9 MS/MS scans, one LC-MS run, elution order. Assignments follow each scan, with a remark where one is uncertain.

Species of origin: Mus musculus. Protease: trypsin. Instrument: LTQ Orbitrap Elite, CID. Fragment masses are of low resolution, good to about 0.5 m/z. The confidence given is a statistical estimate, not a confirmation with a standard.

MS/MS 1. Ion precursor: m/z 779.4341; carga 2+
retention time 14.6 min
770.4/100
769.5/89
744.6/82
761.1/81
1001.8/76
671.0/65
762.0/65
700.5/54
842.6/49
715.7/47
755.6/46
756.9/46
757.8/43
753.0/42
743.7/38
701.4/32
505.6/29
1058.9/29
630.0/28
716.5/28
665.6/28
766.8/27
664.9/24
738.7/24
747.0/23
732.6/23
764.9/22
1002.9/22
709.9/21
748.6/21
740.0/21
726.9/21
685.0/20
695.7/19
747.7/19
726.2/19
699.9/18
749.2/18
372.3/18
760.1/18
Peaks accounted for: no assignments
Best match: unidentified
Neutral mass: 1556.854 Da

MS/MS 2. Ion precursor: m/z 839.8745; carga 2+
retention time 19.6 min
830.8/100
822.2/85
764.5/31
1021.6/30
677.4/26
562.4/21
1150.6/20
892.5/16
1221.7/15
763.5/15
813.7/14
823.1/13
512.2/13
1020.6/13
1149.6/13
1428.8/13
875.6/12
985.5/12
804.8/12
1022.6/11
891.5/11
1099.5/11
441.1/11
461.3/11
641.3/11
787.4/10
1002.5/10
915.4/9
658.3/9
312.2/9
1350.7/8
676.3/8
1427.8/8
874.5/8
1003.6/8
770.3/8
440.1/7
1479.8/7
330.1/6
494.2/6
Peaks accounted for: {"312.2": "b3-NH3", "330.1": "y3-NH3", "440.1": "b4-H2O", "441.1": "b4-NH3", "461.3": "y4", "512.2": "b5-NH3", "562.4": "y5", "641.3": "b6-NH3", "658.3": "b6", "677.4": "y6", "764.5": "y7", "770.3": "b7-NH3", "787.4": "b7", "830.8": "p-H2O(2+)", "874.5": "y8-H2O", "875.6": "y8-NH3", "892.5": "y8", "915.4": "b8", "985.5": "b9-NH3", "1002.5": "b9", "1021.6": "y9", "1022.6": "y9 iso1", "1099.5": "b10-H2O", "1150.6": "y10", "1221.7": "y11", "1350.7": "y12", "1479.8": "y13"}
Best match: QAEEAEEQSN(deam)TNLSK
Assignment confidence: very likely, 95%
Other candidates: n/a
Formula: C66H107N19O32
Precursor error: +0.9 ppm
Share of listed intensity explained: 67%
Bonds covered: 10 of 14
Organism: Mus musculus
Neutral mass: 1677.734 Da
Stretches of unproven order: Q1-A2, N12-K15

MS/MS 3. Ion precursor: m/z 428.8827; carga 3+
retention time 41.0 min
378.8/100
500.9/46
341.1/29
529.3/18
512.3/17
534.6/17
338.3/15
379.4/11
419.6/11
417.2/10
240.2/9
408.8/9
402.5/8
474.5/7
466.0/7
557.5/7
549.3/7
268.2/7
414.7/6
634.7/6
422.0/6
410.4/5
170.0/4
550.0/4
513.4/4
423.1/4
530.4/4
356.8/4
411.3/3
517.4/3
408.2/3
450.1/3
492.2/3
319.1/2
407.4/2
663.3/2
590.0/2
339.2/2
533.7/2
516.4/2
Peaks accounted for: {"268.2": "b2-NH3", "338.3": "y2", "378.8": "y5(2+)", "417.2": "b6(2+)", "474.5": "b7(2+)", "500.9": "y7(2+)", "512.3": "b4-NH3", "513.4": "b4-NH3 iso1", "529.3": "b4", "530.4": "b4 iso1", "557.5": "y8(2+)"}
Best match: K(carb)LEDFRDYR
Assignment confidence: toss-up, 50%
Other candidates: (carb)-KLEDFRDYR (toss-up, 40%)
Neutral mass: 1283.626 Da

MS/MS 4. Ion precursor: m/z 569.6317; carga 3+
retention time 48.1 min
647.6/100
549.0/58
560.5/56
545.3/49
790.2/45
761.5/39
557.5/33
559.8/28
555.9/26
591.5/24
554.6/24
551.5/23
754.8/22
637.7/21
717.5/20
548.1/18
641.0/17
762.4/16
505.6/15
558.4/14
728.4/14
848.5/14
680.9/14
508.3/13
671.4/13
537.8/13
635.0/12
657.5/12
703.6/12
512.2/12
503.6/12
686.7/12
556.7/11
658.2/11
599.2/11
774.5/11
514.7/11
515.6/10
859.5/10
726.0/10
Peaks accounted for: {"657.5": "b6", "717.5": "y6", "726.0": "y13(2+)", "728.4": "b7", "761.5": "y14(2+)", "848.5": "y7", "859.5": "b8"}
Best match: K(cam)AITDAAMMAEELKK
Assignment confidence: long shot, 30%
Other candidates: (cam)-KAITDAAMMAEELKK (long shot, 10%); KAITDAAM(cam)MAEELKK (long shot, 5%); anything else (toss-up, 55%)
Neutral mass: 1705.873 Da

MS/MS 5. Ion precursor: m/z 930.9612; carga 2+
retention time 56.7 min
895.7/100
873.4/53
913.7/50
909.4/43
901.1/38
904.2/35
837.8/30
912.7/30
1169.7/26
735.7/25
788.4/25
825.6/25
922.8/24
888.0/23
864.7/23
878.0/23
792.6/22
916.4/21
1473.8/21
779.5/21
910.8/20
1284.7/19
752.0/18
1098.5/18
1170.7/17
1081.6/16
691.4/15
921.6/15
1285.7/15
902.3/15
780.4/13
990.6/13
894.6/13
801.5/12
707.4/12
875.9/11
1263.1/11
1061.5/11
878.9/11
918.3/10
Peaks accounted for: {"735.7": "y13(2+)", "779.5": "y6", "780.4": "y6 iso1", "873.4": "y15(2+)", "894.6": "y7", "1081.6": "y9-NH3", "1098.5": "y9", "1169.7": "y10", "1170.7": "y10 iso1", "1284.7": "y11", "1285.7": "y11 iso1"}
Best match: N(deam)YLGKDAGFDSEIFKR
Assignment confidence: long shot, 25%
Other candidates: anything else (likely, 75%)
Neutral mass: 1859.908 Da

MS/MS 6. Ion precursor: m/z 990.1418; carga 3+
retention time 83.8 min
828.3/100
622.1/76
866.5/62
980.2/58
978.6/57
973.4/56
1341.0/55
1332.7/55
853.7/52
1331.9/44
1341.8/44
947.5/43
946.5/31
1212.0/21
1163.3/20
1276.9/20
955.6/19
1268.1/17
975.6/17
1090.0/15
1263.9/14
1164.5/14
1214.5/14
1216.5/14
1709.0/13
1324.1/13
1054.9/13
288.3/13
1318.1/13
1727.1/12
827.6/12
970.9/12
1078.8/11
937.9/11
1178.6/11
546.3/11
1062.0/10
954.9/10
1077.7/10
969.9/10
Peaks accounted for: {"288.3": "y2", "546.3": "y4", "622.1": "y10(2+)", "828.3": "y21(3+)", "853.7": "y14(2+)", "866.5": "y22(3+)", "937.9": "y16-H2O(2+) or y16-NH3(2+)", "946.5": "y16(2+)", "947.5": "y24(3+)", "1054.9": "y18(2+)", "1077.7": "b9", "1090.0": "y19(2+)", "1163.3": "y20(2+)", "1212.0": "b21(2+)", "1268.1": "b22-NH3(2+) or b22-H2O(2+)", "1276.9": "b22(2+)", "1341.0": "b23(2+)"}
Best match: ELEDRFASEAN(deam)GYQDNIARLEEEIR
Assignment confidence: likely, 75%
Other candidates: ELEDRFASEANGYQDN(deam)IARLEEEIR (long shot, 5%); anything else (long shot, 20%)
Organism: Mus musculus
Neutral mass: 2967.404 Da

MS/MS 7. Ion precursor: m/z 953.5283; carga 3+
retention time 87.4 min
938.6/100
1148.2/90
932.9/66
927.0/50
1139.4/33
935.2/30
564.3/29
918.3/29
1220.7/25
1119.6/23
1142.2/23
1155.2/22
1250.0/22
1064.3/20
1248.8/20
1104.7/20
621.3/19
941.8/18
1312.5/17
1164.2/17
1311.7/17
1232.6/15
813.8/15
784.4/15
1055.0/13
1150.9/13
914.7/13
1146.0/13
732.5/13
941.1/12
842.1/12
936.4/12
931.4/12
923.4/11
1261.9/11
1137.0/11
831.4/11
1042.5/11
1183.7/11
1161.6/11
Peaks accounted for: {"564.3": "b5", "927.0": "b17-H2O(2+) or b17-NH3(2+)", "1104.7": "y11", "1139.4": "y22-H2O(2+)", "1148.2": "y22(2+)", "1183.7": "b22-H2O(2+)", "1311.7": "y25(2+)"}
Best match: VHVIDPPK(cm)IILDGLDADNTVTVIAGSK
Assignment confidence: long shot, 30%
Other candidates: anything else (likely, 70%)
Neutral mass: 2857.563 Da

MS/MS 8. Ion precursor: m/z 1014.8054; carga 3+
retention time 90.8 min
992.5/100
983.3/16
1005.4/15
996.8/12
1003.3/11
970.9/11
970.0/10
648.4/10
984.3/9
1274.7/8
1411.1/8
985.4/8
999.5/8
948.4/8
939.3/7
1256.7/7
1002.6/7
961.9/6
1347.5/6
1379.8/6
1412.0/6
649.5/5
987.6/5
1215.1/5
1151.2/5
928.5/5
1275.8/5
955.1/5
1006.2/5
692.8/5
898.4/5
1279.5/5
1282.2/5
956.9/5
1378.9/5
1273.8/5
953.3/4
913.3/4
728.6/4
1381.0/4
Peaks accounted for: no assignments
Best match: unidentified
Neutral mass: 3041.394 Da

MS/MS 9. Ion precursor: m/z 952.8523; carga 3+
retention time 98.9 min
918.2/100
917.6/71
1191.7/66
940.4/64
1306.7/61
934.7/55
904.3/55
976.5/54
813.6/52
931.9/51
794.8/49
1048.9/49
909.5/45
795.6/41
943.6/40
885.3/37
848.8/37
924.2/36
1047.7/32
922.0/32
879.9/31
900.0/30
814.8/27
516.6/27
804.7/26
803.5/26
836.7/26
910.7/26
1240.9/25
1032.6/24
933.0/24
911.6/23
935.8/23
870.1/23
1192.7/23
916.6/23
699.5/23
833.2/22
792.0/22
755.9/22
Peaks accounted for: {"699.5": "b7", "792.0": "b15(2+)", "813.6": "y8", "833.2": "y23(3+)", "836.7": "y16(2+)", "848.8": "b16(2+)", "885.3": "y25(3+)", "940.4": "b18(2+)", "976.5": "y9", "1047.7": "y10", "1191.7": "y22(2+)", "1306.7": "b25(2+)"}
Best match: AMGVDPQQ(deam)KVELGIDLLAYGAKAELPK via the M+1 peak
Assignment confidence: long shot, 35%
Other candidates: AMGVDPQ(deam)QKVELGIDLLAYGAKAELPK via the M+1 peak (long shot, 25%); AMGVDPQQKVELGIDLLAYGAKAELPK via the M+2 peak (long shot, 25%)
Organism: Mus musculus
Neutral mass: 2855.535 Da (M+1 peak)